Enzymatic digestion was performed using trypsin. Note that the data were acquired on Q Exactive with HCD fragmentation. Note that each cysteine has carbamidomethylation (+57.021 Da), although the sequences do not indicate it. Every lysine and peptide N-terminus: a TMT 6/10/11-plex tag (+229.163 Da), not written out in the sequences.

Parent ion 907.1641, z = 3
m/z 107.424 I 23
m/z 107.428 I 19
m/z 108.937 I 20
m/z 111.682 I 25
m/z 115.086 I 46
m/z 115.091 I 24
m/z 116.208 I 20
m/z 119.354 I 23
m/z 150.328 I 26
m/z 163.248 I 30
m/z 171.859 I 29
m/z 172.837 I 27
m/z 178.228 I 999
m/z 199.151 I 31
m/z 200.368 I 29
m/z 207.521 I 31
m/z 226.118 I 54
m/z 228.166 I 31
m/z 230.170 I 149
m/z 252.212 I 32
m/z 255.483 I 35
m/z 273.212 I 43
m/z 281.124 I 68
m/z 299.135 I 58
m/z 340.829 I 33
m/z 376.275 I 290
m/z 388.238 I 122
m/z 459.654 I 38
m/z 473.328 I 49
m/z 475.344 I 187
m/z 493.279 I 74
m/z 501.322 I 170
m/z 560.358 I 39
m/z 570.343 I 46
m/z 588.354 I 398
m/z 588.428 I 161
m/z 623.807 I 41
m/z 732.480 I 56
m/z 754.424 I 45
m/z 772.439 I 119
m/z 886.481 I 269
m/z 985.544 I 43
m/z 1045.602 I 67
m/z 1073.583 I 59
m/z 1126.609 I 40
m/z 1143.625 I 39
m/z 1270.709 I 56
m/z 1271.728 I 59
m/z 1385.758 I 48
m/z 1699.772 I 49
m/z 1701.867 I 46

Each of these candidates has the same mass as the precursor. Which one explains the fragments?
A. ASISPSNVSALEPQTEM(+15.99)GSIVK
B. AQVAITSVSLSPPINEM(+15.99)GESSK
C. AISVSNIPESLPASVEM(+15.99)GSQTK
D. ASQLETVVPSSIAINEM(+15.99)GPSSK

The answer is A. Count the b and y ions that match: 11 for A, 1 for B, 2 for C and 2 for D.

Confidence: 0.90
Fragment ions:
b4: 588.35
y1: 376.28
b7: 886.48
y2: 475.34
b3: 501.32
y3: 588.43
cleaved tag: 230.17
b2: 388.24
b6: 772.44
PSN-H2O internal: 281.12
y8-CH4SO: 1045.60
PSN internal: 299.14
y10-CH4SO: 1270.71
y5: 732.48
PQ internal: 226.12
a3: 473.33
b4-H2O: 570.34
b6-H2O: 754.42
b8: 985.54
a1: 273.21
a4: 560.36
b10: 1143.63